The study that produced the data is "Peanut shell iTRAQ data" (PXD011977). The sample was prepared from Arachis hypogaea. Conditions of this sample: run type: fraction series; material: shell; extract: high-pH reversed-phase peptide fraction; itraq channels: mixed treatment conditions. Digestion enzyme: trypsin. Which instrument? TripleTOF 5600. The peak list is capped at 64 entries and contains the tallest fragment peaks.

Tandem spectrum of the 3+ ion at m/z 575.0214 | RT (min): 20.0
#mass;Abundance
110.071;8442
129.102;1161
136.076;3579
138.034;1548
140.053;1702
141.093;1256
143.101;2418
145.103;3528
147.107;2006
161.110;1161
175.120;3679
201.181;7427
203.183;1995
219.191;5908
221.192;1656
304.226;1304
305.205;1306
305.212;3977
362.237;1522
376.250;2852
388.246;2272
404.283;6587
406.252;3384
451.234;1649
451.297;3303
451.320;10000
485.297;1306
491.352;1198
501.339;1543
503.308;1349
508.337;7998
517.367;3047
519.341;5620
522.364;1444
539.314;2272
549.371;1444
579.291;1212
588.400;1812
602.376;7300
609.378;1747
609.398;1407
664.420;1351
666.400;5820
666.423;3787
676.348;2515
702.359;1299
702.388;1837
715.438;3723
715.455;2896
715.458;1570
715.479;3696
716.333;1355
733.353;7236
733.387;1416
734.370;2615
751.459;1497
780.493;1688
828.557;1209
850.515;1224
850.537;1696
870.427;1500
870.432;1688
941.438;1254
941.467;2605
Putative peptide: [iTRAQ8plex]-PTVLIGSSGVGK[iTRAQ8plex] (0.99)
PTMs: an iTRAQ 8-plex tag on the N-terminus and an iTRAQ 8-plex tag on K12 | Chemical formula: C63[13C]14H135N19[15N]2O22 | Calculated mass: 1722.0501 Da | Mass error: -4.5 ppm | Bond coverage: 8 of 11 | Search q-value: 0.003 | Neutral mass: 1722.042 Da | Order not shown by the fragments: P1-T2, G6-S7, G9-V10
Identified fragments: 305.21 -> cleaved tag | 451.32 -> y1 | 485.30 -> b2-H2O | 503.31 -> b2 | 508.34 -> y2 | 602.38 -> b3 | 664.42 -> y4 | 715.46 -> b4 | 751.46 -> y5 | 828.56 -> b5